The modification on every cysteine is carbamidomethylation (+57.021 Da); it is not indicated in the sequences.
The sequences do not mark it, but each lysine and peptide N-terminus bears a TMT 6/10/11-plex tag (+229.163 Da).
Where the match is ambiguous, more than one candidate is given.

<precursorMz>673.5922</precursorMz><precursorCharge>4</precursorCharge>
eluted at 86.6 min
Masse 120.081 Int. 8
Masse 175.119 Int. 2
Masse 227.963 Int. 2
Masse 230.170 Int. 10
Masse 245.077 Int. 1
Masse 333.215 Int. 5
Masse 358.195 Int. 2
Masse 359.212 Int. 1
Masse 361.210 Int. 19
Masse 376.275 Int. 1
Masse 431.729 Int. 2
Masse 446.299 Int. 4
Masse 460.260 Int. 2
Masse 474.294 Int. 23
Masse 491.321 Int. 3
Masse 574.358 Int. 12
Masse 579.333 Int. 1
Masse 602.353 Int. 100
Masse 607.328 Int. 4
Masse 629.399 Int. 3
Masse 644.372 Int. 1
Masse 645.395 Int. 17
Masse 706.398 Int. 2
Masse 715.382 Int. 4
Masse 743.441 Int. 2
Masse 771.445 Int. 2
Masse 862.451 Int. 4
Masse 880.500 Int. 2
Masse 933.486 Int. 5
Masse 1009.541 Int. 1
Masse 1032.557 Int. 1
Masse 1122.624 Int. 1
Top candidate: ETFVTADEFGQDLEHVEVLQR
Confidence: 90%
Modified residues: only the fixed ones
Intensity explained: 15%
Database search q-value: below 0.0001
Protein's organism: Drosophila melanogaster
Observed mass: 2690.340 Da
Peak annotations: 120.081 (imm F), 175.119 (y1), 230.170 (intact tag), 359.212 (b1), 460.260 (b2), 579.333 (a3), 607.328 (b3), 644.372 (y5), 706.398 (b4), 743.441 (y6), 880.500 (y7), 1009.541 (y8), 1122.624 (y9)

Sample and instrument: Organism of origin: Drosophila melanogaster. Sample conditions: material: embryos; time: 18-24 h after egg laying; extract: anti-HA immunoprecipitation; mixed conditions: BRWD3-HA IP and Oregon-R control IP, 3 replicates each. The peptides come from proteins digested with trypsin. The measurements used Orbitrap Fusion as the mass spectrometer and HCD for fragmentation.